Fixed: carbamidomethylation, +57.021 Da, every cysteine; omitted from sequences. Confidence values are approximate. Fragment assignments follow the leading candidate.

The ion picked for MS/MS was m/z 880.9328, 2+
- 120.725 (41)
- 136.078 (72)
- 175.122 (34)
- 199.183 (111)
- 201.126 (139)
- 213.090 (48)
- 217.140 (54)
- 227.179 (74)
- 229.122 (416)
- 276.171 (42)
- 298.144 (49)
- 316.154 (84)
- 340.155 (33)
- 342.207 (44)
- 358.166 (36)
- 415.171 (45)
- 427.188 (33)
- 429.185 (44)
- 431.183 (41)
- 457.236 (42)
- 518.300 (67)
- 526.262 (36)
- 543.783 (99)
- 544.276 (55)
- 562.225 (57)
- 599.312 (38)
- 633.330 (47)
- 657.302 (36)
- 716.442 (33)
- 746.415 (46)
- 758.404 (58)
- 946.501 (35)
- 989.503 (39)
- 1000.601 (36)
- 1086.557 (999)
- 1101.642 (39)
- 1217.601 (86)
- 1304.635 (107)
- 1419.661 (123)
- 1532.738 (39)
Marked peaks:
175.122	y1
276.171	y2
518.300	y4
633.330	y5
746.415	y6
989.503	y8
1086.557	y9
543.783	y9++
1217.601	y10
1304.635	y11
1419.661	y12
1532.738	y13
229.122	b2
342.207	b3
457.236	b4
526.262	b5-H2O
657.302	b6-H2O
201.126	a2
298.144	int IDS-H2O
316.154	int IDS
340.155	int EID-H2O
358.166	int EID
Sequence: VEIDSMPNELDEITR
Confidence: 0.99
Modified residues: none
Mass error: +12.0 ppm
Matched intensity: 74%
Bond coverage: 11 of 14
Protein's organism: Brochothrix thermosphacta
Measured neutral mass: 1759.851 Da
Order not shown by the fragments: V1-E2, N8-E9, E12-I13

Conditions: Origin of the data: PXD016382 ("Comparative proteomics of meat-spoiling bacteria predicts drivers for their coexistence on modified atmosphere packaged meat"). Experimental condition: material: bacterial cells; medium: meat simulation medium; time: exponential growth phase. The proteins had been digested by trypsin. Setup: Q Exactive HF-X, HCD.